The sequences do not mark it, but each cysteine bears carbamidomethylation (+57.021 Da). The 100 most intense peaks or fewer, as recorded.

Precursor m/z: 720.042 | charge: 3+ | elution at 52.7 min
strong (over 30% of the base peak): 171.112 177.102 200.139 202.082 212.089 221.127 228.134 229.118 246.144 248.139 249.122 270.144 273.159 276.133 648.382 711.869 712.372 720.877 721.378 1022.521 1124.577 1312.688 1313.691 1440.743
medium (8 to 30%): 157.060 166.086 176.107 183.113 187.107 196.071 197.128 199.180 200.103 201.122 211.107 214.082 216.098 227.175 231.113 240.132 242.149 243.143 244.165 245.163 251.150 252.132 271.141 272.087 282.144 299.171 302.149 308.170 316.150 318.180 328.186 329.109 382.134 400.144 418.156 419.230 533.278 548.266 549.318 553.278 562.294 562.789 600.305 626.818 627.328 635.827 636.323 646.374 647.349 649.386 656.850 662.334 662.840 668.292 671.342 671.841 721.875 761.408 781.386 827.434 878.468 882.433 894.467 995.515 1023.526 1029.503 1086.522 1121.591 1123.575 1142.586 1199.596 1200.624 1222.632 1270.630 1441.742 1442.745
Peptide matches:
1. VAFTGSTEVGHLIQVAAGSSNL (prob. 0.90)
Modifications: none; Elemental formula: C94H152N26O32; Calculated mass: 2157.1066 Da; Share of listed intensity explained: 28%; Backbone bonds with an ion: 9 of 21; Observed mass: 2157.104 Da; Cleavage: one end was not made by the enzyme
Matched peaks:
* 171.112 = b2
* 200.103 = int AAG
* 216.098 = int AGS
* 228.134 = y2-H2O
* 229.118 = y2-NH3
* 242.149 = int VAA
* 246.144 = y2
* 299.171 = int QVA
* 308.170 = int GHL
* 316.150 = y3-NH3
* 318.180 = b3
* 419.230 = b4
* 548.266 = y6
* 600.305 = b12^2+
* 656.850 = b13^2+
* 711.869 = b14-H2O^2+
* 712.372 = b14-H2O^2+ 13C
* 761.408 = b15-H2O^2+
* 1086.522 = b11
* 1199.596 = b12
* 1312.688 = b13
* 1313.691 = b13 13C
* 1440.743 = b14
* 1441.742 = b14 13C
* 1442.745 = b14 13C2

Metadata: The sample: genotype: wild type. Proteolysis: trypsin. For these spectra the fragmentation method was HCD.